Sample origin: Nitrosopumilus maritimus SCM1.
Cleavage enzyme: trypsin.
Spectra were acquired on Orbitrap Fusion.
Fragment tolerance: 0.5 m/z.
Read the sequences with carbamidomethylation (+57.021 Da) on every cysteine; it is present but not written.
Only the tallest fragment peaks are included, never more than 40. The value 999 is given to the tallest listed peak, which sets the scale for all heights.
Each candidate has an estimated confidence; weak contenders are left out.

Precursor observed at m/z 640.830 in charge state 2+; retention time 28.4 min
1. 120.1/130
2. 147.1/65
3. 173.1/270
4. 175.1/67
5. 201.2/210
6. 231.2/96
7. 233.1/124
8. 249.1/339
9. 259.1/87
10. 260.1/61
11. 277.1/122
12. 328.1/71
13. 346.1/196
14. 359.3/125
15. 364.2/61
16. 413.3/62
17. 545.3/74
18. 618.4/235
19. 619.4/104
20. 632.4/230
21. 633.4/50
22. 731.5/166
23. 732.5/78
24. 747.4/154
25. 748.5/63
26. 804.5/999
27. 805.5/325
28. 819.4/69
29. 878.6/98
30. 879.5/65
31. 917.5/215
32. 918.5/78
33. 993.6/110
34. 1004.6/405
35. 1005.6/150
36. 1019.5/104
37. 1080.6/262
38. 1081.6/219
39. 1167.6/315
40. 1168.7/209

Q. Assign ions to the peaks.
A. [(175.1, "y(1) +R"), (359.3, "y(3) +AL"), (545.3, "y(5) +SV"), (632.4, "y(6) +S"), (747.4, "y(7) +D"), (804.5, "y(8) +G"), (917.5, "y(9) +L"), (1004.6, "y(10) +S"), (277.1, "b(2) +EF"), (364.2, "b(3) +S"), (993.6, "b(10)"), (259.1, "b(2)-H2O"), (346.1, "b(3)-H2O"), (249.1, "a(2)"), (120.1, "Imm-F"), (633.4, "y(6) isotope"), (748.5, "y(7) isotope"), (805.5, "y(8) isotope"), (918.5, "y(9) isotope"), (1005.6, "y(10) isotope")]

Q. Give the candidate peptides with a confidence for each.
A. EFSLGDSSVALR
Assignment confidence: 99%

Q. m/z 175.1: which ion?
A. m/z 175.1: y(1), the last residue (R), charge 1+.

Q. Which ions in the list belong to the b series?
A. b2, b3 and b10.

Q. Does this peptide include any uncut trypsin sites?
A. No site was missed.